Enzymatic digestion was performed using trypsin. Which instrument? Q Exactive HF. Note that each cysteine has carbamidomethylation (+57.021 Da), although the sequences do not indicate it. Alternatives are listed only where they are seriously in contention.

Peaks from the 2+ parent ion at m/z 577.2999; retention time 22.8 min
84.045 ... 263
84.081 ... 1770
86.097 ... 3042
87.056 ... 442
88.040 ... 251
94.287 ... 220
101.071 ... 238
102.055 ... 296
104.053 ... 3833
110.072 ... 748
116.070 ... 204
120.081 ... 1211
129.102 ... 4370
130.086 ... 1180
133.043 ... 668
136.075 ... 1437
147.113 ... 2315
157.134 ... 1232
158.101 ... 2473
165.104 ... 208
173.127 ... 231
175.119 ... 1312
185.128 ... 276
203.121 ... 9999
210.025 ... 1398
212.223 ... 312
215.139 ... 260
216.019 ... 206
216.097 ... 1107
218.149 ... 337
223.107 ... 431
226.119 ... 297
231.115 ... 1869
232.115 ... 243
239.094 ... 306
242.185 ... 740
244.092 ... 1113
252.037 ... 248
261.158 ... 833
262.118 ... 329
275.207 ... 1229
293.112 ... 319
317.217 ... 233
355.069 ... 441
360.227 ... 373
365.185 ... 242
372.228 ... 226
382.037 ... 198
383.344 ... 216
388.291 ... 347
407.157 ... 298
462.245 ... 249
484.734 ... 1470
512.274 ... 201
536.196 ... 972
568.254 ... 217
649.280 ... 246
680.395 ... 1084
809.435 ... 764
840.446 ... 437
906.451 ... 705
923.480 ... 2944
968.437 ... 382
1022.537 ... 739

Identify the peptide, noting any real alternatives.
{"MVNEYEIKK": "very high"}

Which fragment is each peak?
* 147.11 = y1 +K
* 275.21 = y2 +K
* 388.29 = y3 +I
* 680.40 = y5 +YE
* 809.44 = y6 +E
* 923.48 = y7 +N
* 462.25 = y7²⁺
* 231.12 = b2 +MV
* 129.10 = y1-H2O
* 130.09 = y1-NH3
* 906.45 = y7-NH3
* 203.12 = a2
* 216.10 = internal-NE-CO
* 242.19 = internal-IK
* 244.09 = internal-NE
* 293.11 = internal-EY
* 407.16 = internal-NEY
* 536.20 = internal-NEYE
* 84.05 = immonium E-H2O
* 84.08 = immonium K-NH3
* 86.10 = immonium L/I
* 87.06 = immonium N
* 102.06 = immonium E
* 104.05 = immonium M
* 136.08 = immonium Y

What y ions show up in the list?
y1, y2, y3, y5, y6 and y7.